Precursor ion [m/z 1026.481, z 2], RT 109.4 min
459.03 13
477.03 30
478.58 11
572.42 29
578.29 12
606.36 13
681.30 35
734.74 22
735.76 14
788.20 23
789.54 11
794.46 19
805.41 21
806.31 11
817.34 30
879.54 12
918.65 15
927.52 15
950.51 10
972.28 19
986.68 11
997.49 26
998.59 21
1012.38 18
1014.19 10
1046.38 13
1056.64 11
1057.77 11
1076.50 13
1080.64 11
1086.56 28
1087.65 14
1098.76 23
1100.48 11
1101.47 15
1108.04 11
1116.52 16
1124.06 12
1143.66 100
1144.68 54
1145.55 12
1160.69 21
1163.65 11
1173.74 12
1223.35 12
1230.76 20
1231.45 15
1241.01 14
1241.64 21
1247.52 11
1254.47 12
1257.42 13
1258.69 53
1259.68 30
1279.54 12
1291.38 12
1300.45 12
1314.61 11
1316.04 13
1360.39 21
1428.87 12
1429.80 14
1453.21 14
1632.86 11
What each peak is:
- 606.36: y(5)
- 805.41: y(7) +AK
- 918.65: y(8) +I
- 1086.56: y(10) +PA
- 1143.66: y(11) +G
- 572.42: y(11)++
- 1258.69: y(12) +D
- 1428.87: y(14) +GI
- 1632.86: y(16) +GF
- 477.03: b(4)
- 681.30: b(6) +FG
- 794.46: b(7) +I
- 1247.52: b(12)
- 1241.64: y(12)-NH3
- 459.03: b(4)-H2O
- 1116.52: b(11)-H2O
- 806.31: y(7) 13C
- 1087.65: y(10) 13C
- 1144.68: y(11) 13C
- 1259.68: y(12) 13C
Candidate: C(pyrocam)FEGFGIDGPAIAKC(cam)LGEK
How sure: moderate, 70%
Neutral mass: 2050.947 Da

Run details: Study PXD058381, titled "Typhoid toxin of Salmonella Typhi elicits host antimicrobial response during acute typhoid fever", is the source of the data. Sampled organism(s): Homo sapiens. Plasma proteomics of human participants challenged with wild-type toxigenic or toxin-negative Salmonella Typhi, compared with uninfected baseline samples. The study asks which host proteins are released in response to typhoid toxin during bacteraemia. Digestion protease: trypsin. Instrument: LTQ Orbitrap Elite (fragmentation by CID). Fragment tolerance: 0.5 m/z.